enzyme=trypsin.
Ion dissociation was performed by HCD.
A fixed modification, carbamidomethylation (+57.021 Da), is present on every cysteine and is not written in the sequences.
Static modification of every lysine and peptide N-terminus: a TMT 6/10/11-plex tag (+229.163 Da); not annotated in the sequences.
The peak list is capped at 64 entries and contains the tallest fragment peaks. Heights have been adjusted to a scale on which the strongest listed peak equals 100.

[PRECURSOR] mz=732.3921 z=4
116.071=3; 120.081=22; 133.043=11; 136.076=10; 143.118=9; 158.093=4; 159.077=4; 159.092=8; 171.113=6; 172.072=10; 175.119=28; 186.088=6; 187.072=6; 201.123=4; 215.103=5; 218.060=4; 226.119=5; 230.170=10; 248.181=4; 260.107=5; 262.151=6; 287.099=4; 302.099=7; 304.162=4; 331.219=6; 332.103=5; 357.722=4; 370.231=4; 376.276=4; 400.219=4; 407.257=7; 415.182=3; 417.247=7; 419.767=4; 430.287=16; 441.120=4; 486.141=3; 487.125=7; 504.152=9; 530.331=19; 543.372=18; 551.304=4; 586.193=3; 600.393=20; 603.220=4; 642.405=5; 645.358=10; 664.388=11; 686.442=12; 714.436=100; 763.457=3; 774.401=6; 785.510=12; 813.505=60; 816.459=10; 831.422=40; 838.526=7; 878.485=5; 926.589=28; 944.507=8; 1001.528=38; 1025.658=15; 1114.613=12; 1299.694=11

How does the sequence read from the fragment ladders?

A precursor at m/z 732.3921 with charge 4+ means a neutral mass of 2925.539 Da.

Reading the y ions from the C-terminus, with water plus a proton (19.018) as the start:
y1 175.119: +156.101 = R
y2 304.162: +129.043 = E
y3 417.247: +113.085 = L/I
y4 530.331: +113.084 = L/I
y5 645.358: +115.027 = D
y6 774.401: +129.043 = E
y7 831.422: +57.021 = G
y8 944.507: +113.085 = L/I
y9 1001.528: +57.021 = G
y10 1114.613: +113.085 = L/I
y12 1299.694: +185.081 = a gap, perhaps A + N, or G + Q
From: last y ion; to: whole peptide (MH+); difference: 1626.85 = an open gap

For the b series, read from the N-terminus and start from a proton (1.007):
b1 331.219: +330.212 = T with the terminal +229.16
b2 430.287: +99.068 = V
b3 543.372: +113.085 = L/I
b4 600.393: +57.021 = G
b5 714.436: +114.043 = N
b6 813.505: +99.069 = V
b7 926.589: +113.084 = L/I
b8 1025.658: +99.069 = V

Between the cleavages of b 1025.658 and y 1299.694, by the precursor mass: 602.20 = an open gap

So far the sequence reads TVLGNVLV(602.20 Da)(185.081 Da)LGLGEDLLER, with masses in place of the unread parts. L = Leu or Ile.

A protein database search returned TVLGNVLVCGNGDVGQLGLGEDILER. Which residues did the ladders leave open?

C(+57.02)GNGDV weighs 602.212, for the gap of 602.20.
GQ weighs 185.080, for the gap of 185.081.
Peptide mass: 2925.543 Da (calculated).

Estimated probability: 0.99
Assignments: 133.04 C(cam) immonium; 143.12 LG-CO internal; 158.09 y1-NH3; 159.08 GE-CO internal; 171.11 LG internal; 172.07 GN internal; 175.12 y1; 186.09 GQ internal; 187.07 GE internal; 215.10 DV internal; 218.06 CG internal; 230.17 tag ion; 260.11 VC internal; 287.10 NGD internal; 302.10 GED internal; 304.16 y2; 331.22 b1; 332.10 CGN internal; 400.22 y3-NH3; 415.18 LGED internal; 417.25 y3; 430.29 b2; 530.33 y4; 543.37 b3; 600.39 b4; 645.36 y5; 686.44 a5; 714.44 b5; 774.40 y6; 785.51 a6; 813.51 b6; 831.42 y7; 926.59 b7; 944.51 y8; 1001.53 y9; 1025.66 b8; 1114.61 y10; 1299.69 y12